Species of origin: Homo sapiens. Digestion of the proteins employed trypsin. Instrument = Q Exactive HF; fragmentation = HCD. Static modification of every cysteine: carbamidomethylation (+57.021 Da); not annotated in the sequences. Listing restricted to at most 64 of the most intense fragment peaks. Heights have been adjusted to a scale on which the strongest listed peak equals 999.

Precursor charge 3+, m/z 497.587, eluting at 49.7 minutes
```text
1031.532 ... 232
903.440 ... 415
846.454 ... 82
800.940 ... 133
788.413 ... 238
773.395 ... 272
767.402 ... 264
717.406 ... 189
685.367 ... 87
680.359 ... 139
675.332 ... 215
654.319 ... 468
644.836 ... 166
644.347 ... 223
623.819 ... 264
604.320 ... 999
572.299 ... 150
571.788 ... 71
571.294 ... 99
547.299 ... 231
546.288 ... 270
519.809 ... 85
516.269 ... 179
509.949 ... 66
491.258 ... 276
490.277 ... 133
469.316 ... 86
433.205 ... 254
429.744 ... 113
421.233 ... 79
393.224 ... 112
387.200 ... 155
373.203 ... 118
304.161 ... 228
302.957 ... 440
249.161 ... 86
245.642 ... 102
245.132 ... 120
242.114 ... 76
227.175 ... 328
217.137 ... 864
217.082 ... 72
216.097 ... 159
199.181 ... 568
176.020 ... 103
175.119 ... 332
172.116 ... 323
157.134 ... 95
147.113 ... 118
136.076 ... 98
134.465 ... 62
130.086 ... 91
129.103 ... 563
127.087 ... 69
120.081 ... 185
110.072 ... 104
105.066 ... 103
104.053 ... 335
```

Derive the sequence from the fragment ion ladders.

Taking the precursor at m/z 497.587 with its charge of 3+, we get a neutral mass of 1489.739 Da.

y ions read from the C-terminal end; the starting point is water plus a proton (19.018):
y1 175.119: +156.101 = R
y2 304.161: +129.042 = E
y3 433.205: +129.044 = E
y4 546.288: +113.083 = L/I
y5 675.332: +129.044 = E
y6 788.413: +113.081 = L/I
y7 903.440: +115.027 = D
y8 1031.532: +128.092 = K
Delta mass, final y ion to intact peptide (MH+): 459.21 = a stretch of undetermined residues

These steps get as far as [459.21 Da]KDLELEER, leaving the gaps open. Any L could be I.

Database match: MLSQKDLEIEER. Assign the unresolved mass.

459.21: MLSQ, 459.215 by calculation
Its calculated mass is 1489.745 Da, and the precursor gives 1489.739.

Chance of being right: 99%
Marked peaks: 104.053 = imm M, 175.119 = y1, 217.137 = a2, 245.132 = b2, 304.161 = y2, 433.205 = y3, 516.269 = y8^2+, 546.288 = y4, 571.294 = b5-NH3, 571.788 = y9-NH3^2+, 623.819 = y10^2+, 675.332 = y5, 680.359 = y11^2+, 788.413 = y6, 903.440 = y7, 1031.532 = y8